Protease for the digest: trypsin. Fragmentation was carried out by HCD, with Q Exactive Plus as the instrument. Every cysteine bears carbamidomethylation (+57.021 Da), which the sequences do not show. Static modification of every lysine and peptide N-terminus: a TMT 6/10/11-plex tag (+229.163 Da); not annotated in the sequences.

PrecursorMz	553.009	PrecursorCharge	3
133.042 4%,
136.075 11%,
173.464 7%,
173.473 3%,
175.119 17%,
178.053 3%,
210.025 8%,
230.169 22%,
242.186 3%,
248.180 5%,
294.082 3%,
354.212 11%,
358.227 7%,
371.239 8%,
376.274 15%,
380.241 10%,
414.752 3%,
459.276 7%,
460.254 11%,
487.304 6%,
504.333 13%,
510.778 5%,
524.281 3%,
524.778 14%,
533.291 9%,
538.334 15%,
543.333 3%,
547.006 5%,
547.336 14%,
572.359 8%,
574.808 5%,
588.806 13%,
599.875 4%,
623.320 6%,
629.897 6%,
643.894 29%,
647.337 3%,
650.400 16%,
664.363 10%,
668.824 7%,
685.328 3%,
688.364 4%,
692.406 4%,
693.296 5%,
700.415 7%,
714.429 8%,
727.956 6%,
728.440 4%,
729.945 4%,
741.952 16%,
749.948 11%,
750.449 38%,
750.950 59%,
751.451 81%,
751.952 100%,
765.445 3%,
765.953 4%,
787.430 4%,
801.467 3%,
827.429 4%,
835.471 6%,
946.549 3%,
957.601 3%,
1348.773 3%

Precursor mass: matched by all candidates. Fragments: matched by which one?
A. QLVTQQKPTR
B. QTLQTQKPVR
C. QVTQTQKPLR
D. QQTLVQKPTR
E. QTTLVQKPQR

Answer: B, QTLQTQKPVR.

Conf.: 99%
Fragment ions: b7++ 643.894, cleaved tag 230.169, y1 175.119, y9++ 650.400, b9++ 741.952, prec-NH3+++ 547.336, y3-NH3 354.212, y3 371.239, b3 572.359, b1 358.227, b4 700.415, b2 459.276, prec-H2O+++ 547.006, y8++ 599.875, y7++ 543.333, b5 801.467, y6 957.601